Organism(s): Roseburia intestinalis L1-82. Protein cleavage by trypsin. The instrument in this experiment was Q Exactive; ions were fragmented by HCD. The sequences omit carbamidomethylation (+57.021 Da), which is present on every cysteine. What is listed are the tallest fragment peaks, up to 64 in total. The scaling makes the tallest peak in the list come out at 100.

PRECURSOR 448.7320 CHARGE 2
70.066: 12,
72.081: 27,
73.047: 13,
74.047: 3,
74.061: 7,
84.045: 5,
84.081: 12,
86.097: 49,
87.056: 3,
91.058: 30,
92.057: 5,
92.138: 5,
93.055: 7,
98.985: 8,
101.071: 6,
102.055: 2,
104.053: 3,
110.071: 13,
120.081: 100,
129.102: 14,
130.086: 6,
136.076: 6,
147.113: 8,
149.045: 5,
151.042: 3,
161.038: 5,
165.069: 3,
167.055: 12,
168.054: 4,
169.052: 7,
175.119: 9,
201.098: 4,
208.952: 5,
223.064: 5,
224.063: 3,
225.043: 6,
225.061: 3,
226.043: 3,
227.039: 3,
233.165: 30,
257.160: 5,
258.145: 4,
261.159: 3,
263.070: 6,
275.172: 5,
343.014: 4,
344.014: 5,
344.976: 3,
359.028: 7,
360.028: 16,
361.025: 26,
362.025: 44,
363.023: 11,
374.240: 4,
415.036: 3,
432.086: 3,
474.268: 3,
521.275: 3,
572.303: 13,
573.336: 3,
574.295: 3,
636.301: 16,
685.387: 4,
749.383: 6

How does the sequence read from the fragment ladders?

The neutral mass of the precursor (m/z 448.7320, 2+) is 895.449 Da.

y series (read from the C-terminus; start 19.018, water plus a proton):
y1 147.113: +128.095 = K
y2 275.172: +128.059 = Q
y3 374.240: +99.068 = V
y4 521.275: +147.035 = M(+15.99)
y5 636.301: +115.026 = D
y6 749.383: +113.082 = L/I
Between the last y ion and the whole peptide (MH+): 147.07 = F

FLDM(+15.99)VQK matches; calculated mass 895.447 Da. Caveat: nothing in these steps tells L from I.

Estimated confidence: 99%
What each peak is: 147.113 (y(1) +K), 275.172 (y(2) +Q), 374.240 (y(3) +V), 521.275 (y(4) +M(+15.99)), 636.301 (y(5) +D), 749.383 (y(6) +L), 261.159 (b(2) +FL), 129.102 (y(1)-H2O), 130.086 (y(1)-NH3), 257.160 (y(2)-H2O), 258.145 (y(2)-NH3), 572.303 (y(5)-CH4SO), 685.387 (y(6)-CH4SO), 233.165 (a(2)), 263.070 (DM(+15.99) internal), 72.081 (imm. V), 84.045 (imm. Q-NH3), 84.081 (imm. K-NH3), 86.097 (imm. L/I), 101.071 (imm. Q), 104.053 (imm. M), 120.081 (imm. F)